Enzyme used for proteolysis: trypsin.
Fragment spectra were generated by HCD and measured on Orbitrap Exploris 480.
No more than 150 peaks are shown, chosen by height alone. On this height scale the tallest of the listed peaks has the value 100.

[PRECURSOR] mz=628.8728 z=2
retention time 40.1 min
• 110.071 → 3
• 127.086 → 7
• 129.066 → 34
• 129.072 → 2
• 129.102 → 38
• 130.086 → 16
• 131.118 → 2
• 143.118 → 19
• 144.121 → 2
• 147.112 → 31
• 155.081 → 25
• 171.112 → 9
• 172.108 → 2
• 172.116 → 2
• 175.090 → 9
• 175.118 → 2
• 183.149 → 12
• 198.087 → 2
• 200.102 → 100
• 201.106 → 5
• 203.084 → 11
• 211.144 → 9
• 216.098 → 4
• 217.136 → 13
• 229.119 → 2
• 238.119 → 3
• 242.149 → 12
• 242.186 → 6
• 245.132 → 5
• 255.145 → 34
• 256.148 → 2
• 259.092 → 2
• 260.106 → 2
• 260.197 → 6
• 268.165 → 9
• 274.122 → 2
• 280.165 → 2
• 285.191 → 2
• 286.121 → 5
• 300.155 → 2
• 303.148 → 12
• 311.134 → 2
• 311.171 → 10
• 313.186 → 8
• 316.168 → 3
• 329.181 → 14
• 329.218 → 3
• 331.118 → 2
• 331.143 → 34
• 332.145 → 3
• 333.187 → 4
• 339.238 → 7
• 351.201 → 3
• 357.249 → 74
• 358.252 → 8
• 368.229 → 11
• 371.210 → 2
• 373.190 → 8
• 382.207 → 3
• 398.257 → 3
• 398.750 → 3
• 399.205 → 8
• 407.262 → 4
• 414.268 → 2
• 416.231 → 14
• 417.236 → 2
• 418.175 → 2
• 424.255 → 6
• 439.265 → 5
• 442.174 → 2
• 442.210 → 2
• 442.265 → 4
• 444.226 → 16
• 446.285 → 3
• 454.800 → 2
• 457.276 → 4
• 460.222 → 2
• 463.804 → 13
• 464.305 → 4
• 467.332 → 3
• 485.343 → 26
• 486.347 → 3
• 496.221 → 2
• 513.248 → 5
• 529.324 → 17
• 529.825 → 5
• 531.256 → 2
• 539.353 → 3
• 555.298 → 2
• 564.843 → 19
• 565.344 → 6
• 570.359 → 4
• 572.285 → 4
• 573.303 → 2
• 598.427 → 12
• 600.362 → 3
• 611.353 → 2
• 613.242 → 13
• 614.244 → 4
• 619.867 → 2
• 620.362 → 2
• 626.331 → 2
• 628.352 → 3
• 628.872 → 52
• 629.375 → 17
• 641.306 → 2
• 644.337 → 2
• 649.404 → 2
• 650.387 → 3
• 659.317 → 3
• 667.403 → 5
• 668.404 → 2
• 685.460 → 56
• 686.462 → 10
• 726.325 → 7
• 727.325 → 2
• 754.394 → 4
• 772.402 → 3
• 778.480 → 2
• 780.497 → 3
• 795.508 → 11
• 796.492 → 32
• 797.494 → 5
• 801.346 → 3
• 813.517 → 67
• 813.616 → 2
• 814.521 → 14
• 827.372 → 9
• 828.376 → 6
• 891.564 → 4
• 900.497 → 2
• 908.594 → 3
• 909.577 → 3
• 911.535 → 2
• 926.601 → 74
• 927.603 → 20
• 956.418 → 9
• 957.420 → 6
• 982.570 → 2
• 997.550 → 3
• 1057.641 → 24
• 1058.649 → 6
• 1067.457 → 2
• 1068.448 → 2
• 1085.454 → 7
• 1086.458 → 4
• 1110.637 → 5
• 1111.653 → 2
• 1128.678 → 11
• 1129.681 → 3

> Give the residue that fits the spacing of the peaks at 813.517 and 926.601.
The residue matching the gap of 113.084 is leucine or isoleucine (L/I), residue mass 113.084.

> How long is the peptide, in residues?
It contains 12 residues.

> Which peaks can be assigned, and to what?
147.112 is y1, 260.197 is y2, 357.249 is y3, 485.343 is y4, 598.427 is y5, 685.460 is y6, 813.517 is y7, 407.262 is y7^2+, 926.601 is y8, 463.804 is y8^2+, 1057.641 is y9, 529.324 is y9^2+, 1128.678 is y10, 564.843 is y10^2+, 600.362 is y11^2+, 129.066 is b2, 200.102 is b3, 331.143 is b4, 444.226 is b5, 572.285 is b6, 659.317 is b7, 772.402 is b8, 900.497 is b9, 997.550 is b10, 1110.637 is b11, 129.102 is y1-H2O, 130.086 is y1-NH3, 242.186 is y2-H2O, 339.238 is y3-H2O, 467.332 is y4-H2O, 795.508 is y7-H2O, 796.492 is y7-NH3, 398.257 is y7-H2O^2+, 398.750 is y7-NH3^2+, 908.594 is y8-H2O, 909.577 is y8-NH3, 454.800 is y8-H2O^2+, 641.306 is b7-H2O, 754.394 is b8-H2O, 172.108 is a3, 303.148 is a4, 416.231 is a5, 619.867 is precursor-H2O^2+, 628.872 is precursor^2+, 175.090 is int(AM-CO), 183.149 is int(PI-CO), 198.087 is int(QS-H2O), 203.084 is int(AM), 211.144 is int(PI), 216.098 is int(QS), 217.136 is int(ML-CO), 242.149 is int(LQ), 245.132 is int(ML), 274.122 is int(AAM), 311.171 is int(LQS-H2O), 316.168 is int(AML), 329.181 is int(LQS), 329.218 is int(SLK), 373.190 is int(MLQ), 442.265 is int(LQSL), 457.276 is int(QSLK), 460.222 is int(MLQS), 201.106 is b3 iso1, 332.145 is b4 iso1, 358.252 is y3 iso1, 417.236 is a5 iso1, 464.305 is y8^2+ iso1, 486.347 is y4 iso1, 529.825 is y9^2+ iso1, 565.344 is y10^2+ iso1, 629.375 is precursor^2+ iso1, 686.462 is y6 iso1, 797.494 is y7-NH3 iso1, 814.521 is y7 iso1, 927.603 is y8 iso1, 1058.649 is y9 iso1, 1129.681 is y10 iso1

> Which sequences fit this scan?
GAAMLQSLKPIK
Chance of being right: 99%

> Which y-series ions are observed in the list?
y1, y2, y3, y4, y5, y6, y7, y8, y9, y10 and y11.

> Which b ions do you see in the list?
b2, b3, b4, b5, b6, b7, b8, b9, b10 and b11.